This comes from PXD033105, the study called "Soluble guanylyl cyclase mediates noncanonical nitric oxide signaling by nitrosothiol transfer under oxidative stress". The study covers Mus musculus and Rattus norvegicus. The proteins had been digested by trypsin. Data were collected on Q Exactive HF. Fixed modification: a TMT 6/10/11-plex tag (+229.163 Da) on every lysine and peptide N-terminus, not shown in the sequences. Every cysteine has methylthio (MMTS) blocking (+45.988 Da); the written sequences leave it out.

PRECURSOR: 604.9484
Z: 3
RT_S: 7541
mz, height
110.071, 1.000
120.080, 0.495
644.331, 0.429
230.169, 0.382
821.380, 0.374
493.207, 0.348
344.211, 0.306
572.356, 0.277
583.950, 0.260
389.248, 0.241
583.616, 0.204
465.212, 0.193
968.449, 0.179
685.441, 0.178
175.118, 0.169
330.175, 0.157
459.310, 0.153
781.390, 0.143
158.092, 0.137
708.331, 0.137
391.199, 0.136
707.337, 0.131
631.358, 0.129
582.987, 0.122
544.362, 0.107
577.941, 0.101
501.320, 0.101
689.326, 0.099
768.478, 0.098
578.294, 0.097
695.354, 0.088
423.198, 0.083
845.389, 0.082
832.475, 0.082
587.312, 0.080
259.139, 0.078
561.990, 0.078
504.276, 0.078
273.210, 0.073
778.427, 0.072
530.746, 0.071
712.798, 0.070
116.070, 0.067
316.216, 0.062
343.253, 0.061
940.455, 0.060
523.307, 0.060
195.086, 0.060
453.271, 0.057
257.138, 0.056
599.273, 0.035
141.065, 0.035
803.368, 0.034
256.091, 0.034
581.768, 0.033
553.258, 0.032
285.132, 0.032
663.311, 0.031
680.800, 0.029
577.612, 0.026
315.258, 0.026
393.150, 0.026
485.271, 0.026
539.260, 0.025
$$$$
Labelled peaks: 110.071 imm. H, 120.080 imm. F, 158.092 y1-NH3, 175.118 y1, 195.086 int HG, 230.169 cleaved tag, 257.138 int FH-CO, 259.139 y2-NH3, 285.132 int FH, 316.216 a1, 344.211 b1, 389.248 y3, 391.199 y7-CH4SO++, 423.198 y7++, 465.212 a2, 493.207 b2, 504.276 y4, 553.258 b7++, 578.294 a3, 581.768 b8++, 583.616 precursor-CH4SO+++, 583.950 precursor-CH4SO+++ M+1, 587.312 y5-CH4SO, 599.273 precursor-NH3+++, 644.331 y6-CH4SO, 689.326 b4-H2O, 707.337 b4, 708.331 y6, 712.798 b10++, 781.390 y7-CH4SO, 803.368 b5-H2O, 821.380 b5, 845.389 y7, 940.455 a6, 968.449 b6
Best hit: NCLTNFHGM[Oxidation]DLTR, probability 0.99
Modified residues: oxidation on M9; Calculated mass: 1811.8320 Da; Error: -4.7 ppm; Share of listed intensity explained: 73%; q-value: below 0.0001; Precursor neutral mass: 1811.823 Da; Order not fixed by the main ion series: L3-T4, L11-T12